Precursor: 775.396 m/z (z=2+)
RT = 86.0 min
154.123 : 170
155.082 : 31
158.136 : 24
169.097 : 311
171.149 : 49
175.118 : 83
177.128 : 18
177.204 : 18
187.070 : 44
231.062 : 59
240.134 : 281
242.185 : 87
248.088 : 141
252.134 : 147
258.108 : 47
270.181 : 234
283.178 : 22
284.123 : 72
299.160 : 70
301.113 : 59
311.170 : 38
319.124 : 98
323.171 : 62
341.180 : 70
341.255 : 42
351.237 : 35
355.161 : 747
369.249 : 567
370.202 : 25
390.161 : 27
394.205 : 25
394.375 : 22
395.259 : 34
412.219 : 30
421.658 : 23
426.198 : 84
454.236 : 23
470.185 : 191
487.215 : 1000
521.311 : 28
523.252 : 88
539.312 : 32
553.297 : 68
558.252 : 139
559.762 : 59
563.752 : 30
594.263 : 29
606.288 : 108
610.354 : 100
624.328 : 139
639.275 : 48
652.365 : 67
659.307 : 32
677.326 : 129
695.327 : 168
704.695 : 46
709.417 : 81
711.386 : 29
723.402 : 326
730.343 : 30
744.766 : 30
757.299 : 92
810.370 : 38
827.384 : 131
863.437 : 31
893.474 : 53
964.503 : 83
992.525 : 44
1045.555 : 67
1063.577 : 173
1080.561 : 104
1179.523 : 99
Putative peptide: K(but)AVPGEAPATAPAADN, 0.90
Modified residues: butyrylation on K1; Chemical formula: C67H108N18O24; Monoisotopic mass: 1548.7784 Da; Cleavages seen: 10 of 15; Species: Chlamydomonas reinhardtii; Measured neutral mass: 1548.777 Da
Ions assigned:
m/z 155.082: internal PG
m/z 169.097: internal AP
m/z 171.149: a1+
m/z 187.070: internal GE
m/z 231.062: y2-NH3+
m/z 240.134: internal APA
m/z 242.185: a2+
m/z 248.088: y2+
m/z 258.108: internal GEA
m/z 270.181: b2+
m/z 284.123: internal PGE
m/z 301.113: y3-H2O+
m/z 311.170: internal APAA
m/z 319.124: y3+
m/z 341.180: internal APAT
m/z 341.255: a3+
m/z 351.237: b3-H2O+
m/z 355.161: internal PGEA
m/z 369.249: b3+
m/z 390.161: y4+
m/z 470.185: y5-NH3+
m/z 487.215: y5+
m/z 523.252: internal PGEAPA
m/z 558.252: y6+
m/z 652.365: b6+
m/z 723.402: b7+
m/z 730.343: y8+
m/z 810.370: y9-NH3+
m/z 827.384: y9+
m/z 1063.577: b11+

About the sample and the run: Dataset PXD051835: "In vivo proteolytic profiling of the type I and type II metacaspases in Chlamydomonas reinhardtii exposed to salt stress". Material from Chlamydomonas reinhardtii was analysed. Digestion was done with trypsin. Mass spectrometer used: Q Exactive HF.